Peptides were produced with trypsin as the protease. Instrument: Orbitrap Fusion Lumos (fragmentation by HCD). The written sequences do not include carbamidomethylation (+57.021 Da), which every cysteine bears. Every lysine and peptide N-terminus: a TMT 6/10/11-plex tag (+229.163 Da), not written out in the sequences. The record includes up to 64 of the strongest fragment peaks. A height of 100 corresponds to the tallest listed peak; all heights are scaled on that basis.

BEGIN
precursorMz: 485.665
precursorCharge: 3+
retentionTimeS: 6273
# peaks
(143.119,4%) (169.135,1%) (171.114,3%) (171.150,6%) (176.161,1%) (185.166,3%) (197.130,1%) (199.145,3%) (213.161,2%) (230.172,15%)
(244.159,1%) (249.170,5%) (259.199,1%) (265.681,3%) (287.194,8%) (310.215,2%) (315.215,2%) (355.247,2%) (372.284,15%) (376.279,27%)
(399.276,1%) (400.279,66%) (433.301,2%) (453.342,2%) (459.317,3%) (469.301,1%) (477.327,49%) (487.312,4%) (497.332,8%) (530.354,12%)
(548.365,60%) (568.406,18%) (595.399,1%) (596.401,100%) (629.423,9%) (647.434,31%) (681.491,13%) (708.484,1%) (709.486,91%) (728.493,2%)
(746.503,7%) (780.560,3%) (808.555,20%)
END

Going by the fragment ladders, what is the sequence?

The 3+ precursor at m/z 485.665 corresponds to a neutral mass of 1453.973 Da.

Take water plus a proton (19.018) as the start and read the y series from the C-terminus:
y1 376.279: +357.261 = K(+229.16)
y2 477.327: +101.048 = T
y3 548.365: +71.038 = A
y4 647.434: +99.069 = V
y5 746.503: +99.069 = V
Step from the last y ion to MH+: 708.48 = an unassigned stretch

b ions in order from the N-terminus, measured from a proton (1.007):
b1 287.194: +286.187 = G with the terminal +229.16
b2 400.279: +113.085 = L/I
b3 497.332: +97.053 = P
b4 596.401: +99.069 = V
b5 709.486: +113.085 = L/I
b6 808.555: +99.069 = V

It matches GIPVLVVATK, which is 1453.964 Da by calculation. Caveat: nothing in these steps tells L from I.

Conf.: 99%
Annotated peaks:
y1 +K 376.279
y2 +T 477.327
y3 +A 548.365
y4 +V 647.434
y5 +V 746.503
b1 +G 287.194
b2 +I 400.279
b3 +P 497.332
b4 +V 596.401
b5 +L 709.486
b6 +V 808.555
y2-18 459.317
y3-18 530.354
y3-18^2 265.681
y4-18 629.423
y4-18^2 315.215
y5-18 728.493
a1 259.199
a2 372.284
a4 568.406
a5 681.491
a6 780.560
int(VA-28) 143.119
int(PV-28) 169.135
int(VA) 171.114
int(VV-28) 171.150
int(VL-28) 185.166
int(PV) 197.130
int(VV) 199.145
int(VL) 213.161
int(IPV) 310.215
intact tag 230.172